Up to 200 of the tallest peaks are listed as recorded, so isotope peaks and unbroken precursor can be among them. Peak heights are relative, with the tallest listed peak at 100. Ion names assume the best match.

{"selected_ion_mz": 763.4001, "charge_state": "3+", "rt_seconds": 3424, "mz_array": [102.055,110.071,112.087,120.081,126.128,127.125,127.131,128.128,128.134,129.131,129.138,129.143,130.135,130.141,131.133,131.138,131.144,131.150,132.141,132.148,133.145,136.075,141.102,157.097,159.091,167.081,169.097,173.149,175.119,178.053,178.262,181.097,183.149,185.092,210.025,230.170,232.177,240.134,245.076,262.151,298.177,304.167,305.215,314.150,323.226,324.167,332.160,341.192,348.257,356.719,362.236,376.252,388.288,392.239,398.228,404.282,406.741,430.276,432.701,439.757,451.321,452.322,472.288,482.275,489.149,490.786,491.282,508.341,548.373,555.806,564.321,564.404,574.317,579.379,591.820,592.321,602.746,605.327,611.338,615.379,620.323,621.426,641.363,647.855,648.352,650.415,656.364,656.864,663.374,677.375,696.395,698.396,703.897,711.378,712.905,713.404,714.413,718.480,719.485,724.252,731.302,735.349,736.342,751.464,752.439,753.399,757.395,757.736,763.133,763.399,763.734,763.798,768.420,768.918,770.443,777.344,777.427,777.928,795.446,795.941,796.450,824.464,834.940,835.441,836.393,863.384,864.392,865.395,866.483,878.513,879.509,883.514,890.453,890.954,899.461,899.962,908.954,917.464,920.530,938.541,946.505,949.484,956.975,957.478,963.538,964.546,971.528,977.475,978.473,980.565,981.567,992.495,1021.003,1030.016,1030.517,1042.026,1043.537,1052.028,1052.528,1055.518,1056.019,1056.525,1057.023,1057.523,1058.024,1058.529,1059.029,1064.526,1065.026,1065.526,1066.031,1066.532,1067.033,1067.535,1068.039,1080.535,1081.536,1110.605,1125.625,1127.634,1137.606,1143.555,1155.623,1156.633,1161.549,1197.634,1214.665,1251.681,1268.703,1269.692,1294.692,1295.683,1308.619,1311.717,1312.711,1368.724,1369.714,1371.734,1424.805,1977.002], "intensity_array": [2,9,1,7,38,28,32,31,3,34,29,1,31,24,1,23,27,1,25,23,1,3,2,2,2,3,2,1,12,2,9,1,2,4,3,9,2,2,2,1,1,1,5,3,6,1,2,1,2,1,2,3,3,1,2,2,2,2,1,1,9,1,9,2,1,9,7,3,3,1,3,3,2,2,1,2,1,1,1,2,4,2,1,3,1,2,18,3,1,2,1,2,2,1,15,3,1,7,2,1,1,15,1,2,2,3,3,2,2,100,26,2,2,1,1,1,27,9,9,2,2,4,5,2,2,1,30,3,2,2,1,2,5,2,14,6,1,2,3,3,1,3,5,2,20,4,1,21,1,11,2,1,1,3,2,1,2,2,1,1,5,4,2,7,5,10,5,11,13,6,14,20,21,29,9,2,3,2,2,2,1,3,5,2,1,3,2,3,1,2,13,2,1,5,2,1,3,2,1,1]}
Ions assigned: y(1)+ 175.119, y(2)+ 262.151, y(4)+ 472.288, y(7)++ 406.741, y(8)+ 883.514, y(9)+ 980.565, y(9)++ 490.786, y(10)+ 1127.634, y(10)++ 564.321, y(11)+ 1214.665, y(12)+ 1311.717, y(12)++ 656.364, y(13)+ 1424.805, y(13)++ 712.905, y(14)++ 777.427, y(15)++ 834.940, y(16)++ 899.461, y(17)++ 956.975, b(1)+ 376.252, b(3)+ 620.323, b(4)+ 735.349, b(5)+ 864.392, b(6)+ 977.475, b(9)+ 1308.619, b(14)++ 908.954, y(6)-NH3+ 698.396, y(7)-NH3+ 795.446, y(7)-NH3++ 398.228, y(8)-NH3+ 866.483, y(9)-NH3+ 963.538, y(9)-NH3++ 482.275, y(10)-NH3+ 1110.605, y(10)-NH3++ 555.806, y(11)-NH3+ 1197.634, y(12)-NH3+ 1294.692, y(12)-NH3++ 647.855, y(13)-H2O++ 703.897, y(14)-H2O++ 768.420, y(16)-H2O++ 890.453, b(8)-H2O+ 1143.555, a(1)+ 348.257, a(3)+ 592.321, a(5)+ 836.393, a(6)+ 949.484, parent-H2O+++ 757.395, parent+++ 763.399, internal-PA-CO 141.102, internal-PS-CO 157.097, internal-PS-H2O 167.081, internal-PA 169.097, internal-PS 185.092, internal-DE 245.076, internal-LPS 298.177, internal-PSF-H2O 314.150, internal-PSF 332.160, internal-PSR 341.192, internal-DEDE 489.149, Imm-E 102.055, Imm-R-NH3 112.087, Imm-F 120.081, cleaved tag 305.215, reporter 126.128, reporter 127.125, reporter 127.131, reporter 128.128, reporter 128.134, reporter 129.131, reporter 129.138, reporter 129.143, reporter 130.135, reporter 130.141, reporter 131.133, reporter 131.138, reporter 131.144, reporter 131.150, reporter 132.141, reporter 132.148, reporter 133.145, y(12)-NH3++ M+1 648.352, y(12)++ M+1 656.864, y(13)++ M+1 713.404, parent-H2O+++ M+1 757.736, parent+++ M+1 763.734, y(14)-H2O++ M+1 768.918, y(14)++ M+1 777.928, y(7)-NH3+ M+1 796.450, y(15)++ M+1 835.441, b(5)+ M+1 865.395, y(16)-H2O++ M+1 890.954, y(16)++ M+1 899.962, y(17)++ M+1 957.478, y(9)-NH3+ M+1 964.546, b(6)+ M+1 978.473, y(9)+ M+1 981.567, y(12)+ M+1 1312.711
Top hit: [TMTpro]-ADEDELPSFPAPSRPLSR, probability 99%
Formula: C94[13C]7H159N25[15N]2O33 | Mass error: +0.7 ppm | Matched intensity: 70% | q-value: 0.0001 | Source protein: Protoheme IX farnesyltransferase, mitochondrial (Cox10, Q8CFY5) | Residues: 94-111 | Taxon: Mus musculus | Precursor neutral mass: 2287.178 Da | Order not fixed by the main ion series: P12-R14, P15-L16

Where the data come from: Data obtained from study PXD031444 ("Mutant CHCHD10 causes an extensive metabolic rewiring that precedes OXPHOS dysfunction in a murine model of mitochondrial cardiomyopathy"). This sample is of Mus musculus origin. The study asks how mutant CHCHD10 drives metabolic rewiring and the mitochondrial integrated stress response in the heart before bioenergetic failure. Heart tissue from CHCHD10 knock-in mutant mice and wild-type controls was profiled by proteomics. Sample conditions: material: heart. The enzyme used for digestion was trypsin. Acquired on Orbitrap Fusion Lumos with HCD.